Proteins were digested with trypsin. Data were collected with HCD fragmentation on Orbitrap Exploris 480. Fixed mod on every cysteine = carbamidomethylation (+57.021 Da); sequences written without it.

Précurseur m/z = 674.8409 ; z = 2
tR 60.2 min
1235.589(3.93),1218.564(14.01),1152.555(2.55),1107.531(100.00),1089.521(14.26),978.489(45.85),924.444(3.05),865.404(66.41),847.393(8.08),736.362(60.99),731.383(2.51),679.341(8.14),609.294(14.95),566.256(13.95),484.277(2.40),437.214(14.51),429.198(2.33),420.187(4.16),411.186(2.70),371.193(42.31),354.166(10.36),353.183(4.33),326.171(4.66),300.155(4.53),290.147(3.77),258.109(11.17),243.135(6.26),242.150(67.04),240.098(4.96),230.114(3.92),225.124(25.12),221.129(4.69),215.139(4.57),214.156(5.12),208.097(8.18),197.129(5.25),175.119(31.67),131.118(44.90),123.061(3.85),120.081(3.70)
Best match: LQEIEGLEFDR
Probability correct: 99%
Alternatives: none
Theoretical neutral mass: 1347.6670 Da | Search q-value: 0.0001 | Precursor neutral mass: 1347.667 Da | Order not shown by the fragments: none
Fragment ions:
mz,ion
120.081,immonium F
175.119,y1
214.156,a2
215.139,internal EI-CO
225.124,b2-NH3
230.114,internal QE-CO
240.098,internal QE-H2O
242.150,b2
243.135,internal EI
258.109,internal QE
290.147,y2
300.155,internal IEG
353.183,b3-H2O
354.166,b3-NH3
371.193,b3
420.187,y3-NH3
429.198,internal EIEG
437.214,y3
484.277,b4
566.256,y4
609.294,y10-H2O 2+
679.341,y5
736.362,y6
847.393,y7-H2O
865.404,y7
978.489,y8
1089.521,y9-H2O
1107.531,y9
1218.564,y10-NH3
1235.589,y10